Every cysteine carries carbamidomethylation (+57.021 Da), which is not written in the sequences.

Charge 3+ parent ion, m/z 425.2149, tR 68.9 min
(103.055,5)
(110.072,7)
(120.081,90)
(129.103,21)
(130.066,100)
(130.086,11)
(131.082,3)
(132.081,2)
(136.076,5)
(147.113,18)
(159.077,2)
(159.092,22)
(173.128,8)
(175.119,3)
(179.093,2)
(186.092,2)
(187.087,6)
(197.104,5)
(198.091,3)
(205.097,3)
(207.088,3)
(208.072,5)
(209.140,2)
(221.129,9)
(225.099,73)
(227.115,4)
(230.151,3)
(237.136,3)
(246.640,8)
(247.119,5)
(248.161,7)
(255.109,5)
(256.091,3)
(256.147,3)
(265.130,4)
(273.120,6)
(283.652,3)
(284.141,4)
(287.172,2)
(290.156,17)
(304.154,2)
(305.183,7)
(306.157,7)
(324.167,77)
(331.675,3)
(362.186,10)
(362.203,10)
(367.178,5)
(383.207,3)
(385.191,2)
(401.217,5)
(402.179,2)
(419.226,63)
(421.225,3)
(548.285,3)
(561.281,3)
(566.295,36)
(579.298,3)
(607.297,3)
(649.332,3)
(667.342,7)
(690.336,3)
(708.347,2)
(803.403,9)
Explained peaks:
m/z 147.113: y(1) +K
m/z 248.161: y(2) +T
m/z 305.183: y(3) +G
m/z 362.203: y(4) +G
m/z 419.226: y(5) +G
m/z 566.295: y(6) +F
m/z 283.652: y(6)^2
m/z 667.342: y(7) +T
m/z 225.099: b(2) +SH
m/z 324.167: b(3) +V
m/z 421.225: b(4) +P
m/z 607.297: b(5) +W
m/z 304.154: b(5)^2
m/z 708.347: b(6) +T
m/z 129.103: y(1)-H2O
m/z 130.086: y(1)-NH3
m/z 230.151: y(2)-H2O
m/z 287.172: y(3)-H2O
m/z 401.217: y(5)-H2O
m/z 548.285: y(6)-H2O
m/z 649.332: y(7)-H2O
m/z 207.088: b(2)-H2O
m/z 306.157: b(3)-H2O
m/z 690.336: b(6)-H2O
m/z 197.104: a(2)
m/z 131.082: internal GT-CO
m/z 159.077: internal GT
m/z 205.097: internal FG
m/z 209.140: internal HV-CO
m/z 237.136: internal HV
m/z 256.147: internal PW-CO
m/z 273.120: internal GGGT
m/z 284.141: internal PW
m/z 367.178: internal PWT-H2O
m/z 383.207: internal VPW
m/z 385.191: internal PWT
m/z 110.072: immonium H
m/z 120.081: immonium F
m/z 159.092: immonium W
Candidates, best first:
1. SHVPWTFGGGTK | confident, 99%
PTMs: none; Formula: C59H84N16O16; Mass error: -1.8 ppm; Share of listed intensity explained: 70%; Bonds covered: 10 of 11; Cleavage: one end was not made by the enzyme

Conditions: The protease used was trypsin. Recorded with HCD fragmentation (instrument: Q Exactive HF).